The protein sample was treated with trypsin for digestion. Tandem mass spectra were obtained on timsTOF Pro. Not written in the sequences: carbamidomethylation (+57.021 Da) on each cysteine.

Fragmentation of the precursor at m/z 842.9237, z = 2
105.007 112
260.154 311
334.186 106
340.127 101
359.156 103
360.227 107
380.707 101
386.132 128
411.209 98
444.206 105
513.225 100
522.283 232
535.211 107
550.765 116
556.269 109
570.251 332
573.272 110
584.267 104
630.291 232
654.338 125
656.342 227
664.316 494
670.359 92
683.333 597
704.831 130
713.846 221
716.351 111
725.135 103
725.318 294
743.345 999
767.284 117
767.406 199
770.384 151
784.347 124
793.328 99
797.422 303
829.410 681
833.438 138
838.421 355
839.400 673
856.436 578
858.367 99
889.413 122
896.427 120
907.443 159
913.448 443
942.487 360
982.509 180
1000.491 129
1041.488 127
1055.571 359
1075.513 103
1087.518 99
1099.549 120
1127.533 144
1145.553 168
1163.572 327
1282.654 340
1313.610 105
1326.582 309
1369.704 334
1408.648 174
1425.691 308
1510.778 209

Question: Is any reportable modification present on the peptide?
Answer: The answer is no.

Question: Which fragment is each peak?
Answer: [(260.15, "y2"), (522.28, "y4"), (829.41, "y7"), (942.49, "y8"), (1055.57, "y9"), (743.35, "b7"), (856.44, "b8"), (913.45, "b9"), (1000.49, "b10"), (1163.57, "b11"), (1425.69, "b13"), (838.42, "b8-18"), (839.40, "b8-17"), (896.43, "b9-17"), (1145.55, "b11-18"), (1408.65, "b13-17")]

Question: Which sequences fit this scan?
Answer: ASIDENLLGSYYVIQ
Probability correct: 99%

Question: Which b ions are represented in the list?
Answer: b7, b8, b9, b10, b11 and b13.

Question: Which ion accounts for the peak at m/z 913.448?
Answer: That peak, m/z 913.448, is b9: the first 9 residues (ASIDENLLG), charge 1+.